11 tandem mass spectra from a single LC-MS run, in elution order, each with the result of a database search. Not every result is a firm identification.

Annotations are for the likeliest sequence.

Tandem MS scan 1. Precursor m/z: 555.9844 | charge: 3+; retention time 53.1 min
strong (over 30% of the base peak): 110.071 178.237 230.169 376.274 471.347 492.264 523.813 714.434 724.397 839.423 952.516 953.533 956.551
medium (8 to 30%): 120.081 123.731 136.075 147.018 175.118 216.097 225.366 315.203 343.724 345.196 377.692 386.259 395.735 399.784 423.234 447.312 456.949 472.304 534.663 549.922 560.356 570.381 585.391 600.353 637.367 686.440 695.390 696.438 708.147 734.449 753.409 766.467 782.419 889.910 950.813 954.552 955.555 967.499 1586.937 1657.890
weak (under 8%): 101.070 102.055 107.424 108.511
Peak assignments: y1 175.118; y3 423.234; y5 637.367; y6 724.397; y7 839.423; y8 952.516; b2 471.347; b3 585.391; b4 714.434; a4 686.440; immonium E 102.055; immonium F 120.081; intact tag 230.169
Best match: IK[+229.1629]NEIDSTLTFR, very strong
Formula: C71[13C]4H125N18[15N]O23
From protein: Succinate dehydrogenase [ubiquinone] iron-sulfur subunit, mitochondrial (SDHB, A0ABI7ZAK4)
Position in protein: 80-91
Taxon: Felis catus

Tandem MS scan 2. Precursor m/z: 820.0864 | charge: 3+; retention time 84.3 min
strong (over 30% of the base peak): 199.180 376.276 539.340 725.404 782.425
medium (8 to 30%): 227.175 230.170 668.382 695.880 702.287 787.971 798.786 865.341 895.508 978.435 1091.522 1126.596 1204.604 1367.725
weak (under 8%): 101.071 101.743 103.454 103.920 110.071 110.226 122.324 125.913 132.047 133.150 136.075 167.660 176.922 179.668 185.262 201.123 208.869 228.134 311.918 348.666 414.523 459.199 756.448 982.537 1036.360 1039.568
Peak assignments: y1 376.276; y2 539.340; y3 668.382; y4 725.404; y5 782.425; y6 895.508; y7 982.537; y8 1039.568; y9 1126.596; y11 1367.725; b2 227.175; b9 1091.522; b10 1204.604; a2 199.180; int. SL 201.123; int. LGG 228.134; int. YGTH 459.199; immonium Q 101.071; immonium H 110.071; immonium Y 136.075; intact tag 230.170
Best match: LIDQYGTHYLQSGSLGGEYK[+229.1629], very strong
Formula: C108[13C]4H169N26[15N]O35
From protein: Complement component C7 (C7, A0ABI7YWA4)
Position in protein: 316-335
Taxon: Felis catus

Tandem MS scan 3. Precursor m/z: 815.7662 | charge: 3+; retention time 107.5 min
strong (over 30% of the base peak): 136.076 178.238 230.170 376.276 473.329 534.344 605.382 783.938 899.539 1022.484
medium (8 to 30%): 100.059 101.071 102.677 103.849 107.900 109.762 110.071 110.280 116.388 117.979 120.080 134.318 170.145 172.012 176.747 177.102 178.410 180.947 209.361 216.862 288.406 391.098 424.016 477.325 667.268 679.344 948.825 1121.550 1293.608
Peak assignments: y1 376.276; y2 477.325; y3 534.344; y4 605.382; b9 1022.484; b10 1121.550; b12 1293.608; immonium Q 101.071; immonium H 110.071; immonium Y 136.076; intact tag 230.170
Best match: HTLGQQEVEVDGLTAYVAGTK[+229.1629], strong
Formula: C104[13C]4H174N27[15N]O36
From protein: N-acetylglucosamine-6-phosphate deacetylase (GTPBP3, A0ABI7WKQ7)
Position in protein: 477-497
Taxon: Felis catus

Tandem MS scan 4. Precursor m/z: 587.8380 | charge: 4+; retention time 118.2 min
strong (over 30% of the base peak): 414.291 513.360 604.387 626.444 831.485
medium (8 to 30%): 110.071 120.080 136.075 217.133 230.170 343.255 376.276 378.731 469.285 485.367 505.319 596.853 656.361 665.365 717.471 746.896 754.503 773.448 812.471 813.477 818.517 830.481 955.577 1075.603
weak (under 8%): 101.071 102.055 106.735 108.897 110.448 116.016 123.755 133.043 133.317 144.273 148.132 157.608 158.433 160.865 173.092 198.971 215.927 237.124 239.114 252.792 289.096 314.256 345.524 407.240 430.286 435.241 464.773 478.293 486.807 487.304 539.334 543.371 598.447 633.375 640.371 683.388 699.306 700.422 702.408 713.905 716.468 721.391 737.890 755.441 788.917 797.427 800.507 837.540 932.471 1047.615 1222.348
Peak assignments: y1 376.276; y2 505.319; y3 604.387; y4 717.471; y5 818.517; y6 955.577; y6(2+) 478.293; y10(2+) 665.365; y11(2+) 746.896; y12(2+) 797.427; b1 343.255; b2 414.291; b3 513.360; b4 626.444; b5 754.503; y2-H2O 487.304; y5-H2O 800.507; y6-H2O(2+) 469.285; y10-H2O(2+) 656.361; y11-H2O(2+) 737.890; b6-H2O 837.540; a3 485.367; a4 598.447; int. TH 239.114; immonium Q 101.071; immonium E 102.055; immonium H 110.071; immonium Y 136.075; intact tag 230.170
Best match: [+229.1629]-LAVLQTYGDTTHTLVEK[+229.1629] as its M+1 isotope, very strong
Formula: C100[13C]8H177N23[15N]2O32
From protein: 4-hydroxyphenylpyruvate dioxygenase (HPD, A0ABI7Z1G3)
Position in protein: 133-149
Taxon: Felis catus

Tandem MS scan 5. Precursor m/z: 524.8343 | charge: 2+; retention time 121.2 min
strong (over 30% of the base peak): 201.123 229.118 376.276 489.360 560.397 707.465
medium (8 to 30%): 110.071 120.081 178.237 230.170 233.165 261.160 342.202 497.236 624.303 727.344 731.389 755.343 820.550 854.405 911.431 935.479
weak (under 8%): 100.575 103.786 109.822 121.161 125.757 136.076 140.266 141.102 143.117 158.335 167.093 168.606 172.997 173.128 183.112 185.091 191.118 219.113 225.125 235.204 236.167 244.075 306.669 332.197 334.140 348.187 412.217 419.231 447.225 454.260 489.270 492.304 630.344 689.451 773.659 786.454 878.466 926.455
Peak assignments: y1 376.276; y2 489.360; y3 560.397; y4 707.465; y5 820.550; b2 229.118; b3 342.202; b4 489.270; y4-H2O 689.451; a2 201.123; int. FA-CO 191.118; int. FA 219.113; int. IF-CO 233.165; int. IF 261.160; int. IFA 332.197; immonium F 120.081; intact tag 230.170
Best match: DIIFAIK[+229.1629], strong
Formula: C48[13C]4H86N9[15N]O12

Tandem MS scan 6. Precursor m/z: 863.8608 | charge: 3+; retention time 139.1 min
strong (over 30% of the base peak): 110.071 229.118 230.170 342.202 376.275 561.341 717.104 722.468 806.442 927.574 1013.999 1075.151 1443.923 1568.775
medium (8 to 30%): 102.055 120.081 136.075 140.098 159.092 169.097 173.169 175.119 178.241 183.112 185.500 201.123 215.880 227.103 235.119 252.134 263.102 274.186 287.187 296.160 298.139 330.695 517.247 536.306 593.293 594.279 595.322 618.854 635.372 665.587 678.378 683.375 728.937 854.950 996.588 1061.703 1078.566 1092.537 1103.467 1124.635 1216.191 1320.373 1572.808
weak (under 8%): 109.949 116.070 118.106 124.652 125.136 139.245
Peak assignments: y1 376.275; y5 1061.703; y9 1443.923; y9(2+) 722.468; y13(2+) 927.574; y16(2+) 1075.151; b2 229.118; b3 342.202; b6 635.372; a2 201.123; int. PPT 296.160; int. PAE 298.139; int. PPTPAE 593.293; immonium E 102.055; intact tag 230.170
Best match: VELVPPTPAEIPTAIQSLK[+229.1629]K[+229.1629], strong
Formula: C114[13C]8H207N25[15N]2O33
From protein: ATP synthase subunit g, mitochondrial (ATP5MG, A0ABI8A946)
Position in protein: 36-55
Taxon: Felis catus

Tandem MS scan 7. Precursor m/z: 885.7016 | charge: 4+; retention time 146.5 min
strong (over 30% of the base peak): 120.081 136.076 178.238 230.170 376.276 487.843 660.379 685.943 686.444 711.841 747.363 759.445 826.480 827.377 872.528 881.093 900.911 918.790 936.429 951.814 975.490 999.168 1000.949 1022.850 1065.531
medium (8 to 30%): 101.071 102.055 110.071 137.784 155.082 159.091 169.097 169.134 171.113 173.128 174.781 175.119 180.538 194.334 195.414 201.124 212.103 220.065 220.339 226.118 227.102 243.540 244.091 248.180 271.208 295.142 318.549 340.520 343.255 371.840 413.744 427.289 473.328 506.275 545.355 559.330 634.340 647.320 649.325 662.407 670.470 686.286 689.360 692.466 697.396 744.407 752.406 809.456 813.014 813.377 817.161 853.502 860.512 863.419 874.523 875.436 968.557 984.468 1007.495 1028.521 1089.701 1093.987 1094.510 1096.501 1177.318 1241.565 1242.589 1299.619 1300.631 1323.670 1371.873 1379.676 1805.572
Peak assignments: b7(2+) 647.320; b8(2+) 711.841; b9(2+) 747.363; b10(2+) 827.377; b11(2+) 900.911; b12(2+) 936.429; b13(2+) 1000.949; b15(2+) 1093.987; b17(3+) 881.093; b18(3+) 918.790; b19(3+) 951.814; b20(3+) 975.490; b21(3+) 999.168; b22(3+) 1022.850; immonium E 102.055; immonium F 120.081; intact tag 230.170
Best match: [+229.1629]-C[+57.0215]C[+57.0215]AAEDK[+229.1629]EAC[+57.0215]FAEEGPK[+229.1629]LVAAAQ[+0.9840]AALA, weak; alternatively [+229.1629]-C[+57.0215]C[+57.0215]AAEDK[+229.1629]EAC[+57.0215]FAEEGPK[+229.1629]LVAAAQAALA as its M+1 isotope, weak
Either deamidation, or the instrument picked a heavier isotope.
From protein: Albumin (ALB, P49064)
Position in protein: 582-608
Taxon: Felis catus

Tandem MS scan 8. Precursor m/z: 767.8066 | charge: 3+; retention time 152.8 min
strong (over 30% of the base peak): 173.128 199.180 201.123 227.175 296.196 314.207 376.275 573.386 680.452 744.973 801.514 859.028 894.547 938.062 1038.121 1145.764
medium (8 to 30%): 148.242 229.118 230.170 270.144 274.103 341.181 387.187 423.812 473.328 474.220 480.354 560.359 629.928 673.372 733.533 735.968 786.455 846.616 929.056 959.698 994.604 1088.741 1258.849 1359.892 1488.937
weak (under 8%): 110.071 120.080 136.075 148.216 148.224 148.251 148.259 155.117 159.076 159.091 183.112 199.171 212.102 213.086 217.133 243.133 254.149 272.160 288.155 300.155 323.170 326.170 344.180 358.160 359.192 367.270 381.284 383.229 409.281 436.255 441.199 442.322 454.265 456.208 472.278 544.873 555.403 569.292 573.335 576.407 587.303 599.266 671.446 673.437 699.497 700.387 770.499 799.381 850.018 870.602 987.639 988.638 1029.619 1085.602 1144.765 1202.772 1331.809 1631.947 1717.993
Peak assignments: y1 376.275; y2 733.533; y2(2+) 367.270; y3 846.616; y3(2+) 423.812; y4 959.698; y4(2+) 480.354; y5 1088.741; y5(2+) 544.873; y6 1145.764; y6(2+) 573.386; y7 1258.849; y7(2+) 629.928; y8 1359.892; y8(2+) 680.452; y9 1488.937; y9(2+) 744.973; y10(2+) 801.514; y11(2+) 859.028; y12(2+) 894.547; y13(2+) 938.062; y14(2+) 994.604; y15(2+) 1038.121; b2 227.175; b3 314.207; b7 700.387; y8-H2O(2+) 671.446; y9-H2O(2+) 735.968; y11-H2O(2+) 850.018; y13-H2O(2+) 929.056; b3-H2O 296.196; b4-H2O 409.281; a2 199.180; int. SA 159.076; int. LS-CO 173.128; int. LS-H2O 183.112; int. LS 201.123; int. DI 229.118; int. IE 243.133; int. ISA-H2O 254.149; int. SIS-H2O 270.144; int. ISA 272.160; int. SAD 274.103; int. SIS 288.155; int. ADI 300.155; int. IET-H2O 326.170; int. IET 344.180; int. DIE 358.160; int. SISA 359.192; int. ISAD 387.187; intact tag 230.170
Best match: ILSISADIETIGEILK[+229.1629]K[+229.1629], very strong
Formula: C99[13C]8H187N21[15N]2O31
From protein: Heterogeneous nuclear ribonucleoprotein K (HNRNPK, A0ABI7WK84)
Position in protein: 87-103
Taxon: Felis catus

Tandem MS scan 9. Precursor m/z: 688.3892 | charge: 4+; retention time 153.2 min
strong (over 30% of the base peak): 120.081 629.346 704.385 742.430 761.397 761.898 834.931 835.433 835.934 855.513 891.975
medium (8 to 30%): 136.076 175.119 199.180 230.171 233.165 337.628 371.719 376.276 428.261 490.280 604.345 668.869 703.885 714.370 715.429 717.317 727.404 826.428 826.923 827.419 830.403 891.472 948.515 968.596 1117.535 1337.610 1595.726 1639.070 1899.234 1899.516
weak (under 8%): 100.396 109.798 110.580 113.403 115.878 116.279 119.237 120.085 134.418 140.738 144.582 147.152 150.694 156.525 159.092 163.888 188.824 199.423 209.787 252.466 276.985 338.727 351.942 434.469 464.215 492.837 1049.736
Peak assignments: y1 175.119; y6(2+) 490.280; y10(2+) 703.885; y11(2+) 761.397; y12(2+) 834.931; y13(2+) 891.472; b4 629.346; b5 742.430; b6 855.513; b7 968.596; immonium F 120.081; intact tag 230.171; y10(2+) M+1 704.385; y11(2+) M+1 761.898; y12(2+) M+1 835.433; y12(2+) M+2 835.934; y13(2+) M+1 891.975
Best match: [+229.1629]-NGVEILLLFDAENLGK[+229.1629]ENFR as its M+1 isotope, strong
Formula: C119[13C]8H203N29[15N]2O36
From protein: Long-chain-fatty-acid--CoA ligase (ACSL5, A0ABI7W132)
Position in protein: 279-298
Taxon: Felis catus

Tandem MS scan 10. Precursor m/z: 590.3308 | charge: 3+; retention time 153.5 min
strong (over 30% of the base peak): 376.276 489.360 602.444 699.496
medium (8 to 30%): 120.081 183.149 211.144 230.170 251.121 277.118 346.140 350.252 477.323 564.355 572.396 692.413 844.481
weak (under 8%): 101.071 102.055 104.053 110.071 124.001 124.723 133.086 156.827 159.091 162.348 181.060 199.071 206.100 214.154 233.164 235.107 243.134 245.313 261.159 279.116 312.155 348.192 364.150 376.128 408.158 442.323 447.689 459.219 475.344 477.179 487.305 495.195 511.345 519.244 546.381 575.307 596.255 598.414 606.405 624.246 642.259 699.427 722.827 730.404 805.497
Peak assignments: y1 376.276; y2 489.360; y3 602.444; y4 699.496; y4(2+) 350.252; b2 279.116; b3 408.158; b4 495.195; b5 642.259; b4-H2O 477.179; b5-H2O 624.246; a2 251.121; int. PL-CO 183.149; int. PL 211.144; int. FI-CO 233.164; int. SF 235.107; int. IE 243.134; int. FI 261.159; int. FE 277.118; int. FES-H2O 346.140; int. SFI 348.192; int. FES 364.150; immonium E 102.055; immonium M 104.053; immonium F 120.081; intact tag 230.170
Best match: MFESFIESVPLLK[+229.1629], very strong
Formula: C81[13C]4H134N15[15N]O22S
From protein: cAMP-dependent protein kinase type II-alpha regulatory subunit (PRKAR2A, A0ABI8AAM4)
Position in protein: 248-260
Taxon: Felis catus

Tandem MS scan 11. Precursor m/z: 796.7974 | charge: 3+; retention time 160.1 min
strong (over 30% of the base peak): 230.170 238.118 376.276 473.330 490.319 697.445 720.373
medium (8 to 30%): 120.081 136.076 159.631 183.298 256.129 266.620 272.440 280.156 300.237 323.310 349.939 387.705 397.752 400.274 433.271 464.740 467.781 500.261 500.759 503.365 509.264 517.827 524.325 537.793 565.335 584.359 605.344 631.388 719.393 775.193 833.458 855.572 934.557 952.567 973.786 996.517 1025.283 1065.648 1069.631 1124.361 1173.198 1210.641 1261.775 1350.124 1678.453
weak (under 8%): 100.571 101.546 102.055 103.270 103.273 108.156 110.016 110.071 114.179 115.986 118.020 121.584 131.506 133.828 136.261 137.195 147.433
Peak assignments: y1 376.276; y2 490.319; y3 605.344; y4 720.373; y5 833.458; y6 996.517; y8 1210.641; b4 584.359; b5 697.445; b8 952.567; b9 1065.648; b8-H2O 934.557; b11-H2O 1261.775; int. PAS-H2O 238.118; int. PAS 256.129; immonium Y 136.076; intact tag 230.170
Best match: [+229.1629]-LPSGLPASLLTLYLDN[+0.9840]NK[+229.1629], very strong
Formula: C104[13C]8H184N22[15N]2O32
From protein: Lumican (LUM, A0ABI7X631)
Position in protein: 200-217
Taxon: Felis catus

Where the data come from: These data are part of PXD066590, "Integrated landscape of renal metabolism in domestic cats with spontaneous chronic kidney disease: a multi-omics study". Organism of origin: Felis catus. Sample conditions: material: kidney medulla. Digested with trypsin. The mass spectrometer used for acquisition was Orbitrap Fusion Lumos.